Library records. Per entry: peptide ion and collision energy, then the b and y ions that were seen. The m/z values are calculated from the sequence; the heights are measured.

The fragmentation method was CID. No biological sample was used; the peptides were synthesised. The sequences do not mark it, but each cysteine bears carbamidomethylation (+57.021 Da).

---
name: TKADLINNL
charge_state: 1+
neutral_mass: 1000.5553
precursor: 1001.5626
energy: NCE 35
mz: [301.187,360.188,416.214,473.272,529.298,586.356,642.382,701.383,756.425,772.420,870.468,900.515]
intensity: [1,4,8,2,26,6,100,3,40,6,57,2]
ann: ["b3","y3","b4","y4","b5","y5","b6","y6","b7","y7","b8","y8"]

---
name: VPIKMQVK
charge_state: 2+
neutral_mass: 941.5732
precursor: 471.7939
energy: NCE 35
mz: [147.113,197.128,246.181,253.144,285.178,310.213,317.191,349.207,373.733,374.240,398.741,422.260,438.307,505.280,569.348,633.375,697.407,746.459,796.475,843.512]
intensity: [1,3,1,1,1,2,1,1,5,5,1,100,2,7,1,12,3,12,5,5]
ann: ["y1","b2","y2","y4(2+)","b5(2+)","b3","y5(2+)","b6(2+)","y6(2+)","y3","b7(2+)","y7(2+)","b4","y4","b5","y5","b6","y6","b7","y7"]

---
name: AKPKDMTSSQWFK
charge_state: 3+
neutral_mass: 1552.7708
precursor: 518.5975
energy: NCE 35
mz: [147.113,147.594,200.139,213.147,240.634,270.661,294.181,297.192,304.663,336.181,386.705,391.695,425.287,430.221,442.219,473.737,480.261,537.766,540.314,565.253,608.319,629.300,630.806,671.354,677.827,695.351,704.340,741.874,772.402,782.383,859.434,883.431,946.466,1014.471,1129.498,1257.593]
intensity: [1,1,10,1,1,1,1,1,1,1,2,2,1,2,1,2,3,1,1,1,2,1,2,9,100,7,4,1,1,8,1,2,1,1,2,1]
ann: ["y1","y2(2+)","b2","b4(2+)","y3(2+)","b5(2+)","y2","b3","y4(2+)","b6(2+)","b7(2+)","y6(2+)","b4","b8(2+)","y7(2+)","b9(2+)","y3","b10(2+)","b5","y9(2+)","y4","y10(2+)","b11(2+)","b6","y11(2+)","y5","b12(2+)","y12(2+)","b7","y6","b8","y7","b9","y8","y9","y10"]